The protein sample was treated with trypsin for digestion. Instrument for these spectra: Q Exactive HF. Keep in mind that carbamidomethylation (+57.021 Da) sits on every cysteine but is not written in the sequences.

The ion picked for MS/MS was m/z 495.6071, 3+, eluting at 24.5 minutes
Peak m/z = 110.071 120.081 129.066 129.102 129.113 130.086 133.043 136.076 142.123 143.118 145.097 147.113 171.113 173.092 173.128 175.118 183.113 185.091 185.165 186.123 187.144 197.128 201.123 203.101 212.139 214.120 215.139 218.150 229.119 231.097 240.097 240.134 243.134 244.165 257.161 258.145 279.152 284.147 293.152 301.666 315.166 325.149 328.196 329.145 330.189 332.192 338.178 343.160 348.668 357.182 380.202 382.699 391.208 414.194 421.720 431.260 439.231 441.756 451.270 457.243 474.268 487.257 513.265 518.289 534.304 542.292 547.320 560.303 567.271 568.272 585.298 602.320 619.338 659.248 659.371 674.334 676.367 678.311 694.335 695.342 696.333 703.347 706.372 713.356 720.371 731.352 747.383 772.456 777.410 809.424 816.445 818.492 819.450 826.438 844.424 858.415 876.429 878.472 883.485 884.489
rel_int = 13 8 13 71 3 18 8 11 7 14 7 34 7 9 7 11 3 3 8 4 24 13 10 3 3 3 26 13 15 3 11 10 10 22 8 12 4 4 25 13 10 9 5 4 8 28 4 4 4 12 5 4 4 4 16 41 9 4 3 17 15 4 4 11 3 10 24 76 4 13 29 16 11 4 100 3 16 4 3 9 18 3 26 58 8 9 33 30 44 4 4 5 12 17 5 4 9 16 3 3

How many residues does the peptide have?
It has 13 residues.

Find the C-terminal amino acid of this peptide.
Lysine, symbol K.

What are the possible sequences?
KQAEQQLVEVNAK
Chance of being right: 0.99
Lower-ranked matches: none close

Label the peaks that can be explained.
147.113 [y1 +K]; 218.150 [y2 +A]; 332.192 [y3 +N]; 431.260 [y4 +V]; 560.303 [y5 +E]; 659.371 [y6 +V]; 330.189 [y6++]; 772.456 [y7 +L]; 257.161 [b2 +KQ]; 328.196 [b3 +A]; 457.243 [b4 +E]; 585.298 [b5 +Q]; 293.152 [b5++]; 713.356 [b6 +Q]; 357.182 [b6++]; 826.438 [b7 +L]; 129.102 [y1-H2O]; 130.086 [y1-NH3]; 201.123 [y2-NH3]; 315.166 [y3-NH3]; 542.292 [y5-H2O]; 883.485 [y8-NH3]; 441.756 [y8-H2O++]; 240.134 [b2-NH3]; 120.081 [b2-H2O++]; 439.231 [b4-H2O]; 568.272 [b5-NH3]; 284.147 [b5-H2O++]; 695.342 [b6-H2O]; 696.333 [b6-NH3]; 348.668 [b6-NH3++]; 186.123 [int(VN-CO)]; 214.120 [int(VN)]; 229.119 [int(VE)]; 325.149 [int(EVN-H2O)]; 329.145 [int(QAE)]; 343.160 [int(EVN)]; 414.194 [int(EVNA)]

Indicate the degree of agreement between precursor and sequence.
Calc. m/z 495.6071, error 0.0 ppm.

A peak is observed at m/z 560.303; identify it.
The peak at m/z 560.303 is y5: the last 5 residues (EVNAK), charge 1+.

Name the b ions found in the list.
b2, b3, b4, b5, b6 and b7.

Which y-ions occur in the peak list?
y1, y2, y3, y4, y5, y6 and y7.